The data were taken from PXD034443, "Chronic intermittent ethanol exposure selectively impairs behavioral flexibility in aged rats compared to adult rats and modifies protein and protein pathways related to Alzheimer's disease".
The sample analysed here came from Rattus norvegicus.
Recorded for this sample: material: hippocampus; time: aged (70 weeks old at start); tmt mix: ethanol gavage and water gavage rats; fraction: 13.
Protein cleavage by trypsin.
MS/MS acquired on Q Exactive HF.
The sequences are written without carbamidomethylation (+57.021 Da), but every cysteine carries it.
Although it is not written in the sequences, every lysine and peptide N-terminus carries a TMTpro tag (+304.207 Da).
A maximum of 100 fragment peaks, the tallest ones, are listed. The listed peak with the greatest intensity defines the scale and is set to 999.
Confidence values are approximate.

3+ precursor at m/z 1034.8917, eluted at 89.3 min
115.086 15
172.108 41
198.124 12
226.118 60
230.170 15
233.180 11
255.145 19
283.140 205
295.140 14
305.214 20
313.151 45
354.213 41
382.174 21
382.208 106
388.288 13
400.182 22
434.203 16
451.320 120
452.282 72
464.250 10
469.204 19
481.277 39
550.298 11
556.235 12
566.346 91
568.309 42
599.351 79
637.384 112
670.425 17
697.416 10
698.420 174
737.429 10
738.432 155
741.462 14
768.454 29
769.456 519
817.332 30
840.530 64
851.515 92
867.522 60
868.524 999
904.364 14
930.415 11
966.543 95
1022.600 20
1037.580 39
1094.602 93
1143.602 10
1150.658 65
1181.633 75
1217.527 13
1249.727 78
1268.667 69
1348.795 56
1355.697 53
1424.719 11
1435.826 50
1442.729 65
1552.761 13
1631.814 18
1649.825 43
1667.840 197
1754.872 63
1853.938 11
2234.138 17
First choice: FFVAVPGQVVSPQSSSSGADLTADK
Chance of being right: 0.99
Alternatives: nothing close
Chemical formula: C126[13C]14H222N30[15N]4O44
Monoisotopic mass: 3101.6530 Da
Intensity explained: 90%
Bonds covered: 22 of 24
Organism: Rattus norvegicus
Stretches of unproven order: P6-G7, P12-Q13
Ions assigned: 198.12 = internal PQ-CO, 226.12 = internal PQ, 283.14 = internal PGQ, 295.14 = internal SPQ-H2O, 305.21 = intact tag, 313.15 = internal SPQ, 382.21 = internal VPGQ, 400.18 = internal SPQS, 451.32 = y1+, 452.28 = b1+, 481.28 = internal PGQVV, 566.35 = y2+, 568.31 = internal PGQVVS, 599.35 = b2+, 637.38 = y3+, 670.43 = a3+, 698.42 = b3+, 738.43 = y4+, 741.46 = a4+, 769.46 = b4+, 840.53 = a5+, 851.52 = y5+, 868.52 = b5+, 966.54 = y6+, 1022.60 = b7+, 1037.58 = y7+, 1094.60 = y8+, 1150.66 = b8+, 1181.63 = y9+, 1249.73 = b9+, 1268.67 = y10+, 1348.80 = b10+, 1355.70 = y11+, 1424.72 = y12-H2O+, 1435.83 = b11+, 1442.73 = y12+, 1649.83 = y14-H2O+, 1667.84 = y14+, 1754.87 = y15+, 1853.94 = y16+, 2234.14 = b20-H2O+